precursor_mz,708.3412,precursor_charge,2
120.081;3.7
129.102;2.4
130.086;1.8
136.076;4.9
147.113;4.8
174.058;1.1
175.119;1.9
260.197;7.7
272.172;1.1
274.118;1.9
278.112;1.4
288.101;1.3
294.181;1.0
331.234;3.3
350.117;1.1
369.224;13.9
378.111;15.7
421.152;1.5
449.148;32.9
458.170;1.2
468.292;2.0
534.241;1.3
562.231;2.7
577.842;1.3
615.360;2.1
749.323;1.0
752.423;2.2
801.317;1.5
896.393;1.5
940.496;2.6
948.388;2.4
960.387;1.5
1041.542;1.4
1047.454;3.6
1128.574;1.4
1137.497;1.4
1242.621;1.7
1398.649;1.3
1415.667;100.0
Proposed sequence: [+42.0106]-MNSTSTHFVPPR
Match probability: 0.99
Mods: acetylation on the N-terminus; Monoisotopic mass: 1414.6663 Da; Error: +1.1 ppm; Share of listed intensity explained: 61%; Backbone bonds with an ion: 10 of 11; Precursor neutral mass: 1414.668 Da
Peak annotations: 120.081 Imm-F, 174.058 b1, 175.119 y1, 272.172 y2, 288.101 b2, 369.224 y3, 458.170 b4-H2O, 468.292 y4, 615.360 y5, 752.423 y6, 801.317 b7, 940.496 y8, 948.388 b8, 1041.542 y9, 1047.454 b9, 1128.574 y10, 1242.621 y11, 1415.667 prec

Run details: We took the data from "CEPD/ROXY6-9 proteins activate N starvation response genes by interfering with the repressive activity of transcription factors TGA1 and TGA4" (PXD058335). The sample was sourced from Arabidopsis thaliana. The sample: strain: Col-0; material: root; treatment: biotin 150 µM, 1 h; extract: streptavidin pull-down of biotinylated proteins. Digestion was done with trypsin. MS/MS acquired on Q Exactive HF. Peaks come from MaxQuant's processed lists, in which most multiply charged fragments are given as 1+.